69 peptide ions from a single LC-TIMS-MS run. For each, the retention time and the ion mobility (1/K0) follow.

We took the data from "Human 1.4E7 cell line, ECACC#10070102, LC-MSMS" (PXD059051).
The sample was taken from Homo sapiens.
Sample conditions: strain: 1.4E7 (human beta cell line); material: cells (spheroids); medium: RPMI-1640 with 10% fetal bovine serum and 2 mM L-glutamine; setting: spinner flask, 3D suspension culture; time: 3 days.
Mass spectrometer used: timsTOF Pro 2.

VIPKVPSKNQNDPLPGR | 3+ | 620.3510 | 15.1 min | 0.922
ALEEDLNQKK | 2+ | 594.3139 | 9.0 min | 0.889
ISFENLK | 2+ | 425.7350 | 23.5 min | 0.764
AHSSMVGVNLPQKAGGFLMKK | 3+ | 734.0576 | 25.7 min | 1.008
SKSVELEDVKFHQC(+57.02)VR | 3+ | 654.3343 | 16.2 min | 0.889
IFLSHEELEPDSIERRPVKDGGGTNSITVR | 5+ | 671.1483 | 24.0 min | 0.931
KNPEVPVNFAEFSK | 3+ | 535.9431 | 29.9 min | 0.838
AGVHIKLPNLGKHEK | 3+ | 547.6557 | 16.8 min | 0.832
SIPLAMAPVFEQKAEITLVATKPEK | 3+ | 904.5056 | 38.6 min | 1.135
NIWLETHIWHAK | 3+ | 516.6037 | 30.2 min | 0.760
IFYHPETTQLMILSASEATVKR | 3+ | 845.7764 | 34.9 min | 1.075
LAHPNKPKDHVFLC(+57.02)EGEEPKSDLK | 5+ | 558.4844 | 12.6 min | 0.887
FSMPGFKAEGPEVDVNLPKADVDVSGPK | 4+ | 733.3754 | 32.2 min | 1.002
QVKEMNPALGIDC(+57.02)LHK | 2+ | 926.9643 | 22.2 min | 1.122
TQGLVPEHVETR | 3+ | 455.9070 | 13.7 min | 0.780
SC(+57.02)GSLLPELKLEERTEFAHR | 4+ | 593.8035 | 29.8 min | 0.841
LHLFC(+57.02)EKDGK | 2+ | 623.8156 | 13.6 min | 0.935
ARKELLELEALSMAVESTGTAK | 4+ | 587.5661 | 38.5 min | 0.890
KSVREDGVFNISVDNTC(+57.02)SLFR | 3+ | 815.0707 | 33.4 min | 0.942
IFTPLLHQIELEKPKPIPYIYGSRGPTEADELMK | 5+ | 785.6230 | 35.8 min | 1.031
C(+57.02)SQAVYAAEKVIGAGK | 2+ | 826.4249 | 26.5 min | 1.115
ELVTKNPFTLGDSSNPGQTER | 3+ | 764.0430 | 27.1 min | 0.895
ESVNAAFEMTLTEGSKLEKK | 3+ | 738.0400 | 32.3 min | 0.919
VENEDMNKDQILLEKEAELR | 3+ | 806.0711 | 27.3 min | 1.023
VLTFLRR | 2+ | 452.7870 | 21.2 min | 0.805
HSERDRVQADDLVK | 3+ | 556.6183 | 9.1 min | 0.802
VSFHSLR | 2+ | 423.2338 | 13.0 min | 0.782
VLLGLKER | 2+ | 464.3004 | 17.0 min | 0.842
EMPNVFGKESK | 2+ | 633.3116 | 18.7 min | 0.937
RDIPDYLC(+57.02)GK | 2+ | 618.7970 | 19.6 min | 0.904
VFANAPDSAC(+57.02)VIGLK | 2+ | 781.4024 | 29.8 min | 1.026
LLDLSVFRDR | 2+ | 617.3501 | 33.6 min | 0.952
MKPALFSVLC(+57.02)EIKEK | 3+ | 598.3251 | 35.3 min | 0.900
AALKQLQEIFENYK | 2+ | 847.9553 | 37.1 min | 1.125
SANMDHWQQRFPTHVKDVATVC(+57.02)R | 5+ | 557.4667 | 20.9 min | 0.853
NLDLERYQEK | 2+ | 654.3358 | 17.2 min | 0.951
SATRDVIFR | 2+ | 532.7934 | 14.4 min | 0.839
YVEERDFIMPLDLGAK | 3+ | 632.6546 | 36.5 min | 0.807
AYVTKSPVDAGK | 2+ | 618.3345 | 9.4 min | 0.921
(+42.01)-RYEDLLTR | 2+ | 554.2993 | 20.8 min | 0.890
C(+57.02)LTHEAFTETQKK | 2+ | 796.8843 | 9.7 min | 1.045
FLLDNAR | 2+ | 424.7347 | 21.9 min | 0.789
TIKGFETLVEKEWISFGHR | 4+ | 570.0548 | 39.3 min | 0.820
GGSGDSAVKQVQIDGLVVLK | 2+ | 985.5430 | 33.2 min | 1.205
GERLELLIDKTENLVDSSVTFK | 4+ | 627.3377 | 41.3 min | 0.861
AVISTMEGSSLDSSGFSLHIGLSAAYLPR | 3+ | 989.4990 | 41.1 min | 1.211
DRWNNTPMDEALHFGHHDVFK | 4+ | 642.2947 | 30.6 min | 0.869
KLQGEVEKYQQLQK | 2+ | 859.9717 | 13.1 min | 1.080
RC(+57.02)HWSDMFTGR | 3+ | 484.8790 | 21.5 min | 0.760
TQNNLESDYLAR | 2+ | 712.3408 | 20.6 min | 0.958
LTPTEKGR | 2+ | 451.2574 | 10.8 min | 0.779
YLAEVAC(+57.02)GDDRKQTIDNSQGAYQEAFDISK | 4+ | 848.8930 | 28.2 min | 0.991
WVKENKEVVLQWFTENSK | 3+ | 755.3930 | 33.7 min | 0.881
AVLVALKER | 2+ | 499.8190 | 17.0 min | 0.869
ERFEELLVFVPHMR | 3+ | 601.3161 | 39.0 min | 0.855
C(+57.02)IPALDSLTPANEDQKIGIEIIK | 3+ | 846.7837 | 37.3 min | 0.956
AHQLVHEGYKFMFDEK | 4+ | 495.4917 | 22.6 min | 0.787
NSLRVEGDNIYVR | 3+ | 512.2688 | 20.3 min | 0.816
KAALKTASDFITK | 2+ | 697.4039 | 15.6 min | 0.973
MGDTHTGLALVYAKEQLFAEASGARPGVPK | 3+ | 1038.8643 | 35.4 min | 1.215
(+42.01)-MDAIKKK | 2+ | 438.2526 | 9.5 min | 0.767
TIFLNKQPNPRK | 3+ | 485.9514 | 11.6 min | 0.768
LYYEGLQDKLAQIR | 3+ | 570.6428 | 31.9 min | 0.834
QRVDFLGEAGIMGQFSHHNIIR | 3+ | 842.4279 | 34.1 min | 1.075
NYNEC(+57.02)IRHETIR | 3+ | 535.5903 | 10.4 min | 0.835
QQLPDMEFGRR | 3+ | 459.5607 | 22.0 min | 0.771
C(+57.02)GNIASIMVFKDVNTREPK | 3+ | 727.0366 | 30.4 min | 0.972
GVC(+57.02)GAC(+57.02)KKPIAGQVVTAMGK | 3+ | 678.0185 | 16.7 min | 0.900
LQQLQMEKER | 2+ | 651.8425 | 11.6 min | 0.959